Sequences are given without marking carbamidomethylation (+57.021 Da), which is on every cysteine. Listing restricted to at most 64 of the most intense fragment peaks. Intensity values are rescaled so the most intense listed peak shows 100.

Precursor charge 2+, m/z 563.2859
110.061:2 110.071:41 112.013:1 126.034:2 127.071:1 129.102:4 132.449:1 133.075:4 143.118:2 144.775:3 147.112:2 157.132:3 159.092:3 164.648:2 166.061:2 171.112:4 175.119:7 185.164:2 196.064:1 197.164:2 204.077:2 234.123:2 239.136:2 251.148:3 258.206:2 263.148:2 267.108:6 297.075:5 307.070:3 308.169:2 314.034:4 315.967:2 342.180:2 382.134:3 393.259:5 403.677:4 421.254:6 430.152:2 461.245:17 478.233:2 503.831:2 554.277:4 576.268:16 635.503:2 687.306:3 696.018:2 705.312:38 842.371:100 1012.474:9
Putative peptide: LGIHEDATNR
Match probability: 99%
Mods: none; Cleavages seen: 7 of 9; Measured neutral mass: 1124.557 Da
Annotated peaks: 110.07 (immonium H); 143.12 (a2+); 171.11 (b2+); 175.12 (y1+); 251.15 (int(IH)); 267.11 (int(HE)); 308.17 (int(GIH)); 382.13 (int(HED)); 393.26 (a4+); 421.25 (b4+); 461.25 (y4+); 478.23 (y8++); 554.28 (parent-H2O++); 576.27 (y5+); 687.31 (y6-H2O+); 705.31 (y6+); 842.37 (y7+); 1012.47 (y9+)

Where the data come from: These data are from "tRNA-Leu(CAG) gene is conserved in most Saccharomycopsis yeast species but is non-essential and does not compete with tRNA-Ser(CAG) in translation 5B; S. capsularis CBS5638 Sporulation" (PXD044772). The sample was obtained from Saccharomycopsis capsularis. Experimental condition: strain: CBS5638; material: cells; treatment: sporulation; time: 24 days; medium: YM agar. Protease for the digest: trypsin. Instrument = Q Exactive. Multiply charged fragments may be listed at their singly charged m/z, since the data were charge-deconvoluted.